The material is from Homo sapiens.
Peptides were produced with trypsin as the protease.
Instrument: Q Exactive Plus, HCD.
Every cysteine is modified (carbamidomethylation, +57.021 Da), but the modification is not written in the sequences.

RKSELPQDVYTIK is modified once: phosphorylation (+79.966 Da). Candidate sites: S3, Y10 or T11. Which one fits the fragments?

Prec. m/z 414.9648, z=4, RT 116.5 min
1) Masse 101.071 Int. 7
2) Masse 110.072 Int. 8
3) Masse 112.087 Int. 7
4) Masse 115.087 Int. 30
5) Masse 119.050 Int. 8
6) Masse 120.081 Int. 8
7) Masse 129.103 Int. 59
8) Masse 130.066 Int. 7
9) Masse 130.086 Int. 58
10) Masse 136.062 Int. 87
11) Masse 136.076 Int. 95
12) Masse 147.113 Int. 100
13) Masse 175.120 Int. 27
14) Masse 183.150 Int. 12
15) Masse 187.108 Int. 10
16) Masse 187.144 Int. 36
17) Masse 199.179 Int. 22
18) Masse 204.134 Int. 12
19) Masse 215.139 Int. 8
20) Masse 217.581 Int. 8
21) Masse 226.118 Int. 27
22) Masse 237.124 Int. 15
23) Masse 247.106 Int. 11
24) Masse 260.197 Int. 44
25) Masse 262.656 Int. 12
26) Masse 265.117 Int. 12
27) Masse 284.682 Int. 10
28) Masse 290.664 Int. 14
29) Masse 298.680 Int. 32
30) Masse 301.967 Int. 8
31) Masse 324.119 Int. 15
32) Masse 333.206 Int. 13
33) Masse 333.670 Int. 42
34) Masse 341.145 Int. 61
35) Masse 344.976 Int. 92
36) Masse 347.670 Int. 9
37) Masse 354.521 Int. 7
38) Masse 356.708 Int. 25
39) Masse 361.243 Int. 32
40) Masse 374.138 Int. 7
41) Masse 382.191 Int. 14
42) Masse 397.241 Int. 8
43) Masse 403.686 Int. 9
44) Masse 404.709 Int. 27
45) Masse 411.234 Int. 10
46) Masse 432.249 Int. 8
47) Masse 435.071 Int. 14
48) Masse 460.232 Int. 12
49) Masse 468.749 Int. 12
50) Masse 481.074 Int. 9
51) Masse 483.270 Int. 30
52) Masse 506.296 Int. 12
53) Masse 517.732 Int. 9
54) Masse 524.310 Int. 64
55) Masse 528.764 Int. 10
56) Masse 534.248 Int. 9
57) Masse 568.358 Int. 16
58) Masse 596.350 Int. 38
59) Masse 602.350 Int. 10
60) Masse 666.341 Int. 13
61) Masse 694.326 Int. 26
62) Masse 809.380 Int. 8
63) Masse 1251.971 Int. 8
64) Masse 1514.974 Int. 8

A modification at S3 accounts for b7++ at 460.232, y4 at 524.310 and b5 at 694.326, whereas one at Y10 does not. ion(s): y3 at 361.243, y4 at 524.310 and b5 at 694.326 | fits: S3 | does not fit: T11. Site assignment: S3 (RKS(+79.97)ELPQDVYTIK).

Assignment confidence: 0.99
Assignments: 147.113: y1, 136.076: immonium Y, 524.310: y4, 341.145: PQD internal, 129.103: y1-H2O, 130.086: y1-NH3, 260.197: y2, 596.350: b5-H3PO4, 187.144: TI-CO internal, 298.680: b5-H3PO4++, 361.243: y3, 483.270: b4-H3PO4, 226.118: PQ internal, 694.326: b5, 237.124: YT-CO internal, 460.232: b7++, 468.749: b8-H3PO4++, 506.296: y4-H2O, 265.117: YT internal, 262.656: y4++, 247.106: YT-H2O internal, 411.234: b7-H3PO4++, 347.670: b5++, 517.732: b8++, 215.139: TI internal, 101.071: immonium Q, 112.087: immonium R-NH3